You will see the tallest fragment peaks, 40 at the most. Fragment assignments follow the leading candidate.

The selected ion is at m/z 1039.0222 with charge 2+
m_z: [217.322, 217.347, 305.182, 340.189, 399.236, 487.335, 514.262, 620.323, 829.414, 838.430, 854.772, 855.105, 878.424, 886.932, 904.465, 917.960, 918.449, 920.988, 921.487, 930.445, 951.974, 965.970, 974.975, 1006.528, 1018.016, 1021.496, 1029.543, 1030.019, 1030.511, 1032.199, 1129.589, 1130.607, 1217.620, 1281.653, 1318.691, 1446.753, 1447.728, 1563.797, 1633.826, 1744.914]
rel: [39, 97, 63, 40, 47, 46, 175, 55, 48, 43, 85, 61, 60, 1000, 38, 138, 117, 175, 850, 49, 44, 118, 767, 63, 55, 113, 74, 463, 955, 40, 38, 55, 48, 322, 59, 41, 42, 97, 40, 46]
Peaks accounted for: y3 at 305.18 | y6 at 620.32 | y13 at 1563.80 | y15^2 at 917.96 | b3 at 399.24 | b4 at 514.26 | b7 at 904.47 | b13^2 at 829.41 | b14^2 at 886.93 | b15^2 at 930.45 | b16^2 at 965.97 | b14-NH3^2 at 878.42 | precursor-H2O^2 at 1030.02 | precursor-NH3^2 at 1030.51
Peptide: LERDFSRYNYLSLDSAK [0.99]
Elemental formula: C92H141N25O30 | Share of listed intensity explained: 49% | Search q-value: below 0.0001 | Measured neutral mass: 2076.030 Da

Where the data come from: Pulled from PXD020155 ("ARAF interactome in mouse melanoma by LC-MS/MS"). Species of origin: Mus musculus. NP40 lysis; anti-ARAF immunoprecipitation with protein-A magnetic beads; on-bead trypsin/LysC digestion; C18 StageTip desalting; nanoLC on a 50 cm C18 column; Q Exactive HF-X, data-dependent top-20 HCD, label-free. Sample details: strain: NRAS-mutated mouse melanoma cells; material: cultured melanoma cells; medium: HAM F-12 with 10% fetal bovine serum; extract: anti-ARAF immunoprecipitation, on-bead tryptic digest. Digestion enzyme: trypsin. Fragment spectra were generated by HCD and measured on Q Exactive HF-X.